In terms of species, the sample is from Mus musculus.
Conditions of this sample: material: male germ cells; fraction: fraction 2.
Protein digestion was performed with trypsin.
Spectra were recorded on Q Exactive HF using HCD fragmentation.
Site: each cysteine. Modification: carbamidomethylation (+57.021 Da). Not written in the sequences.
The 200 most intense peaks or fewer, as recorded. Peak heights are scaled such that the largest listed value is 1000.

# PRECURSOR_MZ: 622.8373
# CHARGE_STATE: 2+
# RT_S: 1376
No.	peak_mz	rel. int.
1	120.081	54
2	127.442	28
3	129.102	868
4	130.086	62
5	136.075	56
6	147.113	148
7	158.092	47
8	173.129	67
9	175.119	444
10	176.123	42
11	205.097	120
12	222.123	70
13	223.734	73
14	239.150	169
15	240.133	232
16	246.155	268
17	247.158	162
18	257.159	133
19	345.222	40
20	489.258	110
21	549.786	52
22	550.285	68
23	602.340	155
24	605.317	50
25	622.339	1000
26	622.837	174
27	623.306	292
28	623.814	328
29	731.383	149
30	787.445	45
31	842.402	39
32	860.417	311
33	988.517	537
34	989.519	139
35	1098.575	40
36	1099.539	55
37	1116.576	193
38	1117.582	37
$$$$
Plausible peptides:
* KQKEELWQR - 0.99
PTMs: none
Elemental formula: C55H89N17O16
Error: -5.8 ppm
Cleavages seen: 7 of 8
Organism: Mus musculus
Precursor neutral mass: 1243.660 Da
Fragment ions: [(158.092, "y1-17"), (175.119, "y1"), (176.123, "y1 13C"), (239.150, "b2-18"), (240.133, "b2-17"), (257.159, "b2"), (489.258, "y3"), (549.786, "y8-18(2+)"), (550.285, "y8-17(2+)"), (602.340, "y4"), (622.837, "precursor(2+)"), (731.383, "y5"), (842.402, "y6-18"), (860.417, "y6"), (988.517, "y7"), (989.519, "y7 13C"), (1098.575, "y8-18"), (1099.539, "y8-17"), (1116.576, "y8"), (1117.582, "y8 13C")]